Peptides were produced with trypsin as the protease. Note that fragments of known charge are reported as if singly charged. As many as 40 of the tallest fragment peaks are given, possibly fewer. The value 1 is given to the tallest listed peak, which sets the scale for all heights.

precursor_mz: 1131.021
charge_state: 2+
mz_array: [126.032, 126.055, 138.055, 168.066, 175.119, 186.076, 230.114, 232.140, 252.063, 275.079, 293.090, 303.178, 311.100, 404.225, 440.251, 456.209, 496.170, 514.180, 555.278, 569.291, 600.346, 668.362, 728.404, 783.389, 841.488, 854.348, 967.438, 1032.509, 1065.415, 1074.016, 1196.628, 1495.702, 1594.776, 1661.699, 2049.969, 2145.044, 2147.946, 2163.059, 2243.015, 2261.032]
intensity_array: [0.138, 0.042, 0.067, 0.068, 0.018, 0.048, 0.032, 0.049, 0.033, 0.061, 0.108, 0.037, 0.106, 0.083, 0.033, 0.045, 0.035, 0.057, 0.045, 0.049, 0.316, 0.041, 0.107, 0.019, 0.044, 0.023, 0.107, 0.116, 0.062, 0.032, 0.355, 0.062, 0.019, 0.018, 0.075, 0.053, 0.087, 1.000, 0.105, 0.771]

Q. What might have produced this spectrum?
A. IPTQEVDS[+79.9663]DPEEIQPVTAGR
Reliability: confident

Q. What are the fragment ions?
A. y1 (175.119), y2 (232.140), y3 (303.178), y4 (404.225), y6 (600.346), y7 (728.404), y8 (841.488), y11 (1196.628), y19 (2147.946), b4 (440.251), b5 (569.291), b6 (668.362), b7 (783.389), b9 (1065.415), b14 (1661.699), y14-H3PO4 (1495.702), y15-H3PO4 (1594.776), y19-H3PO4 (2049.969), b9-H3PO4 (967.438), precursor (2261.032), internal-TAG (230.114), internal-PTQE (456.209), internal-PTQEV (555.278)

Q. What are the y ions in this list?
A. y1, y2, y3, y4, y6, y7, y8, y11 and y19.

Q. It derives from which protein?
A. C2H2-type domain-containing protein (A0A913YG47), residues 898 to 917.

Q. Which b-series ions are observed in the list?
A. b4, b5, b6, b7, b9 and b14.